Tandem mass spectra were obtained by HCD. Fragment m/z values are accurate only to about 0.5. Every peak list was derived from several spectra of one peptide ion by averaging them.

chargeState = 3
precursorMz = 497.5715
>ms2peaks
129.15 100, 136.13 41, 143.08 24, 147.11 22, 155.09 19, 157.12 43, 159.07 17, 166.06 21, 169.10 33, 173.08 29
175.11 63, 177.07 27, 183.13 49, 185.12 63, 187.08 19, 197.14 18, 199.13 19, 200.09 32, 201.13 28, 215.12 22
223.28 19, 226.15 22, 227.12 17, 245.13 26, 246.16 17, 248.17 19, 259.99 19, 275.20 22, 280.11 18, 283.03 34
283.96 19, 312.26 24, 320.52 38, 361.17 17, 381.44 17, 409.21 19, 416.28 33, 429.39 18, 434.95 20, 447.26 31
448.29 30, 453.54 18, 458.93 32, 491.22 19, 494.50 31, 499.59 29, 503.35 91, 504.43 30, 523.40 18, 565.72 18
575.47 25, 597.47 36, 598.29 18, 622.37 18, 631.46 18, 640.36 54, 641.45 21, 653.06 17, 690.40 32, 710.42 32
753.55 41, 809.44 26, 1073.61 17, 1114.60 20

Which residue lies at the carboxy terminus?
Arginine (R)

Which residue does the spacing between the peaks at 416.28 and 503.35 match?
The match is serine (S): gap 87.07, residue mass 87.03.

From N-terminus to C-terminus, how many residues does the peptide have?
12 residues in total.

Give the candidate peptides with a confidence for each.
AQT(ph)IDELHSLQR
How sure: 0.99

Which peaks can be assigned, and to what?
y1 +R (175.11), y3 +LQ (416.28), y4 +S (503.35), y5 +H (640.36), y6 +L (753.55), y8 2+ +DE (499.59), y11 2+ +QT(ph)I (710.42), b2 +AQ (200.09), b8 2+ (494.50), y1-H2O (157.12), y5-H2O (622.37), y10-H3PO4 2+ (597.47), b2-NH3 (183.13), y4 M+1 (504.43), y5 M+1 (641.45)

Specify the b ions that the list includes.
b2 and b8.

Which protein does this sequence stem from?
Phosphoenolpyruvate carboxykinase (ATP) (Q9SLZ0), residues 33 to 44.